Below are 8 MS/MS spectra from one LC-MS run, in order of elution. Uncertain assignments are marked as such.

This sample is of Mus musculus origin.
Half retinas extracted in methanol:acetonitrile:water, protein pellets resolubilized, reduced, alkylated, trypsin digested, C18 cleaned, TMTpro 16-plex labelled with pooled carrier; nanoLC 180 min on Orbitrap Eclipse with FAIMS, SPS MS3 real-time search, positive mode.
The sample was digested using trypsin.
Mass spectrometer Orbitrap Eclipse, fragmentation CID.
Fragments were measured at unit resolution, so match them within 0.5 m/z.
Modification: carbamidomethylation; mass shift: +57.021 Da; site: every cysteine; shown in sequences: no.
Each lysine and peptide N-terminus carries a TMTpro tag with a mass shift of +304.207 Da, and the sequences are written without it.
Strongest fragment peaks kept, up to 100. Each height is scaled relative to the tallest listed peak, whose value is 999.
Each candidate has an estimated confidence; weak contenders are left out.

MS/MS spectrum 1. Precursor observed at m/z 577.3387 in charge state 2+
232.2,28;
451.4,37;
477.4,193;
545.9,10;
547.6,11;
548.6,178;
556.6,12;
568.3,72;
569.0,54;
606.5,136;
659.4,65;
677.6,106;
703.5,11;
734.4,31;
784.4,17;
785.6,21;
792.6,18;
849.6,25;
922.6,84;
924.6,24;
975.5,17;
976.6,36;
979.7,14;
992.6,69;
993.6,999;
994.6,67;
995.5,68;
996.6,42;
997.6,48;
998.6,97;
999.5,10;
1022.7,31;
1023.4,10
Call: unassigned

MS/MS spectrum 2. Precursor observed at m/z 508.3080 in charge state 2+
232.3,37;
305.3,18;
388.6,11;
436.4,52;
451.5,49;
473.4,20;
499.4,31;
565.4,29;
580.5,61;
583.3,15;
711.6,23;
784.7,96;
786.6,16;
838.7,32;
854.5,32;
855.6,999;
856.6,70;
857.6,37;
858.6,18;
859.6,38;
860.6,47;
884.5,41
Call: no reliable match

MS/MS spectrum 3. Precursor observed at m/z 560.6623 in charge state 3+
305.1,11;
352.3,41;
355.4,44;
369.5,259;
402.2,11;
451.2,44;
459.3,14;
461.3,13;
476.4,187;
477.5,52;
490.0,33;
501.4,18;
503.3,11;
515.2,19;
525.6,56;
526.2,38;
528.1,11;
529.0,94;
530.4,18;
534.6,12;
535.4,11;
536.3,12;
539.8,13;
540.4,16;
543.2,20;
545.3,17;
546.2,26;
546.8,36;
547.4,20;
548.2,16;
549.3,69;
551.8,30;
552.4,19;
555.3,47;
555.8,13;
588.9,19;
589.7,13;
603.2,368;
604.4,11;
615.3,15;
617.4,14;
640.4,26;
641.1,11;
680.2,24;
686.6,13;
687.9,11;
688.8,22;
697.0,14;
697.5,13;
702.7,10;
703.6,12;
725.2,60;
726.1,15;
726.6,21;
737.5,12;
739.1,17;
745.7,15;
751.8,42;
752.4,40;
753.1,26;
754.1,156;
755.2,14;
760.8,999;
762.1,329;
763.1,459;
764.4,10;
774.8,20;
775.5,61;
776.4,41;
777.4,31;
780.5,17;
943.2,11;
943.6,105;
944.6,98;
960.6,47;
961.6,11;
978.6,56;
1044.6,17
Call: KPSGPEPGFR [0.40]; other [0.60]
Fragment ions: 369.5 is b1²⁺, 476.4 is y4, 477.5 is y4+i, 490.0 is b4²⁺, 603.2 is b6²⁺, 680.2 is b8²⁺, 943.6 is y9, 978.6 is b4

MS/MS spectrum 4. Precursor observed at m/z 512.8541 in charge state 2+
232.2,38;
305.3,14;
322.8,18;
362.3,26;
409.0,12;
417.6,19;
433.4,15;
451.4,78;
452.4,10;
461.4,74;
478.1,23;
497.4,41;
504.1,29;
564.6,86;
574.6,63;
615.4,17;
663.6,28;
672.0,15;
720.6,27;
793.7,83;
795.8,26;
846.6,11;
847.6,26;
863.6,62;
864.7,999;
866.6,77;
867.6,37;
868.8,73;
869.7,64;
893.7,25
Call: none found

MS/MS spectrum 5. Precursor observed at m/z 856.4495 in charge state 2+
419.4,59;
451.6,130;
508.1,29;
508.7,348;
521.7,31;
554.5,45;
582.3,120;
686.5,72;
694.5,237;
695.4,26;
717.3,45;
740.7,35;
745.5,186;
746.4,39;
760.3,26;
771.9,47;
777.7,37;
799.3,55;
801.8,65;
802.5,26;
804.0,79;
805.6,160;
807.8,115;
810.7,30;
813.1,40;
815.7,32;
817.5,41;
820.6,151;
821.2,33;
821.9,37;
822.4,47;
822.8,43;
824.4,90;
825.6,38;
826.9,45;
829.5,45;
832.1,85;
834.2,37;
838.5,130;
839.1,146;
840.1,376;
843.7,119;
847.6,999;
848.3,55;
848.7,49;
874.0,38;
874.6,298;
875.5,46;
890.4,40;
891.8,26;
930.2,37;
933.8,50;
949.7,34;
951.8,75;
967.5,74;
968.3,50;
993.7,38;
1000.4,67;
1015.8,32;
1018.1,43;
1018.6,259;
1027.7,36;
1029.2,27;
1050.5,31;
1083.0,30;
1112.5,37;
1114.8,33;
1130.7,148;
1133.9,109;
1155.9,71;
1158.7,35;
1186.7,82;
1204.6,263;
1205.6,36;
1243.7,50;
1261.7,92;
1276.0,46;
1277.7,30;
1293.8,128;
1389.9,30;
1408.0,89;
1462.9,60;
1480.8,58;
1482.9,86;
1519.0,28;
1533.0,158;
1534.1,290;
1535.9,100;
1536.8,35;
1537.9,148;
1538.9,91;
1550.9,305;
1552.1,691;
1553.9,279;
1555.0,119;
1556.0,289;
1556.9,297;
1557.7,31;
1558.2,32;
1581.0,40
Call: no confident match

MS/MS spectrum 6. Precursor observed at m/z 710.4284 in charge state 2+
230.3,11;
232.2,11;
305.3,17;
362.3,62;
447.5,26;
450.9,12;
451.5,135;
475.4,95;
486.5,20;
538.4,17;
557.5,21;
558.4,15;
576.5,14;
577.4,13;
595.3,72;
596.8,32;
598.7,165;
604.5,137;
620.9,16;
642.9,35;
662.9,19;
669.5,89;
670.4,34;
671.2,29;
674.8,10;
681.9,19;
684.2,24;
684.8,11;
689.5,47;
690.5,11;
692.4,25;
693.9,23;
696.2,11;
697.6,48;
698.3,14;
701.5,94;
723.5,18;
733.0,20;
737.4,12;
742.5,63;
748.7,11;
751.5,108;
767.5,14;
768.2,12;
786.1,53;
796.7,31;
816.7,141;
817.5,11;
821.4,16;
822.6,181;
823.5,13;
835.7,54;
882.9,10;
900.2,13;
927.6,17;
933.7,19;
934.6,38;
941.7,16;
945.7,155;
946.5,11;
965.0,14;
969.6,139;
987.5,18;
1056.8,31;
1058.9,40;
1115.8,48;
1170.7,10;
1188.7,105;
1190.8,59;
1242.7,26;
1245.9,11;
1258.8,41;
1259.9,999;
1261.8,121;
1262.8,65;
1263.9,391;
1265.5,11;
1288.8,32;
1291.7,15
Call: none found

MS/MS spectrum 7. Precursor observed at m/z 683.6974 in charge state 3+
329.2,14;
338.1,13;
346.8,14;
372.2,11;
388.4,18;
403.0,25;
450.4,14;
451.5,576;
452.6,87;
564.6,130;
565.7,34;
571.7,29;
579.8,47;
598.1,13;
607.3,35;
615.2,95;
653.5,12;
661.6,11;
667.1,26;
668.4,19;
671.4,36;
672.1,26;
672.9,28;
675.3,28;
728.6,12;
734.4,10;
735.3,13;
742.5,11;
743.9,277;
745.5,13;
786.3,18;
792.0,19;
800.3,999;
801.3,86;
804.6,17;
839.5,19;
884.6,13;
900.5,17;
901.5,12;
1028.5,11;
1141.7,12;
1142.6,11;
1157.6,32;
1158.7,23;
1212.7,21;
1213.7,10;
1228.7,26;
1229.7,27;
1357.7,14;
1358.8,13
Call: unassigned

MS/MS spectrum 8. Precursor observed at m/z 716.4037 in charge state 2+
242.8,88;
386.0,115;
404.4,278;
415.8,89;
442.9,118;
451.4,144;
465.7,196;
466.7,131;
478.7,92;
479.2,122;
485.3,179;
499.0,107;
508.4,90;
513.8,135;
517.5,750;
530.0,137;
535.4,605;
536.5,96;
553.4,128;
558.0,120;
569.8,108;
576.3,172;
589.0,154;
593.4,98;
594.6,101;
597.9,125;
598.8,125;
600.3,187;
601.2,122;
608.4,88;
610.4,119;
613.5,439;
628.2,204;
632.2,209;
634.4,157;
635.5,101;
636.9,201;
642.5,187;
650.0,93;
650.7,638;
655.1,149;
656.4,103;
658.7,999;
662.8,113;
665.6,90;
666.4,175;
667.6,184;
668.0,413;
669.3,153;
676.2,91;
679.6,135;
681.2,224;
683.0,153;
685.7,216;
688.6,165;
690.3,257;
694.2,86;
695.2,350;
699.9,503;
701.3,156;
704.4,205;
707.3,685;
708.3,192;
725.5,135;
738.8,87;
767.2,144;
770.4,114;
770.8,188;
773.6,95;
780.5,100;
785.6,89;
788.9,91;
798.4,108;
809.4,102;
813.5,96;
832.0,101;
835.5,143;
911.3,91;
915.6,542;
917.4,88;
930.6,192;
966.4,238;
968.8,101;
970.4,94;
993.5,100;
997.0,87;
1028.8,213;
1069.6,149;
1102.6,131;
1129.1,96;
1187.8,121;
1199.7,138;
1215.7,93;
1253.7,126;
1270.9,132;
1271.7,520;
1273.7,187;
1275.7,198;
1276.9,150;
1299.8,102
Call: unidentified